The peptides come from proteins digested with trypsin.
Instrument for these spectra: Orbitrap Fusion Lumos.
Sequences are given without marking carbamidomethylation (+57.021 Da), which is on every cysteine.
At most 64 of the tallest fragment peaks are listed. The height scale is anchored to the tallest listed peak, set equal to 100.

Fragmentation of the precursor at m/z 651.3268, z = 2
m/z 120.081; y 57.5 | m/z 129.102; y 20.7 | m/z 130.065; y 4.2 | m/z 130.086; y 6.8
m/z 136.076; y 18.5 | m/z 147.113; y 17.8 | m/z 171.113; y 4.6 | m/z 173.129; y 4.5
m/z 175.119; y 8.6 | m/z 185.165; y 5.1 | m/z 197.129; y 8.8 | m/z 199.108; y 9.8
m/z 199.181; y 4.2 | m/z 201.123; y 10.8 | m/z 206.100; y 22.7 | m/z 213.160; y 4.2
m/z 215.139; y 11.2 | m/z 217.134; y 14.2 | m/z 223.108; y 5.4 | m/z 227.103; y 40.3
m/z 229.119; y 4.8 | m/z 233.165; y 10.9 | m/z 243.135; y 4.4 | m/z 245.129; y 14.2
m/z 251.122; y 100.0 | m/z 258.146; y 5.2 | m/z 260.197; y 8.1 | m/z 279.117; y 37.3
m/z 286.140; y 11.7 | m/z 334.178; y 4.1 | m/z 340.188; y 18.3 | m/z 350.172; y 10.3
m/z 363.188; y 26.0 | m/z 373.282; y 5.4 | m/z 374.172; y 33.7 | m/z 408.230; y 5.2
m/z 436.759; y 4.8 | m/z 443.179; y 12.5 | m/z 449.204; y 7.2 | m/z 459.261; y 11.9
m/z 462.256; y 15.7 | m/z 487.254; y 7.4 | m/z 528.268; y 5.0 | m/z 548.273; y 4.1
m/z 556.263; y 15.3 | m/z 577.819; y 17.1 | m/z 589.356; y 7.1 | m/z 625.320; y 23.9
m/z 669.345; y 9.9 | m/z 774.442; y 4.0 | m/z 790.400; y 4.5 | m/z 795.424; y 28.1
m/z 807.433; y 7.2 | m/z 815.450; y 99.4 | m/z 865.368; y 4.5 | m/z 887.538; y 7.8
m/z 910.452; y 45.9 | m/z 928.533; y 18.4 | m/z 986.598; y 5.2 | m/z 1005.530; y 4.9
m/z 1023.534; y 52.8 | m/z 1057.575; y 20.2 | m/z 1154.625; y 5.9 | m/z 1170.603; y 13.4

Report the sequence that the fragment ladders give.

The precursor, m/z 651.3268 with charge state 2+, has neutral mass 1300.639 Da.

y-ion ladder, read starting at the C-terminus, from H2O plus a proton (19.018):
y1 147.113: +128.095 = K
y3 363.188: +216.075 = a mass that would fit D + T, or E + S
y4 462.256: +99.068 = V
y5 625.320: +163.064 = Y
y7 795.424: +170.104 = a mass that would fit A + V, or G + L/I
y8 910.452: +115.028 = D
y9 1023.534: +113.082 = L/I
y10 1170.603: +147.069 = F
MH+ minus the last y ion: 131.04 = M

Reading, N- to C-terminus: MFLD<gap 170.104>YV<gap 216.075>K (unresolved stretches are given as masses). L = Leu or Ile.

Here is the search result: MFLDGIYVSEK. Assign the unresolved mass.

- GI: calculated 170.106, observed 170.104
- SE: calculated 216.075, observed 216.075
Total: 1300.637 Da calculated, 1300.639 Da from the precursor.

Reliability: confident, 99%
Fragment annotation:
Imm-F: 120.081
y1-H2O: 129.102
y1-NH3: 130.086
Imm-Y: 136.076
y1: 147.113
int. GI: 171.113
int. LD-CO: 201.123
int. LD: 229.119
a2: 251.122
y2-H2O: 258.146
b2: 279.117
int. LDG: 286.140
int. GIY: 334.178
int. YVS: 350.172
y3: 363.188
int. DGIY: 449.204
y4: 462.256
y5: 625.320
y7: 795.424
y8: 910.452
y9-H2O: 1005.530
y9: 1023.534
y10: 1170.603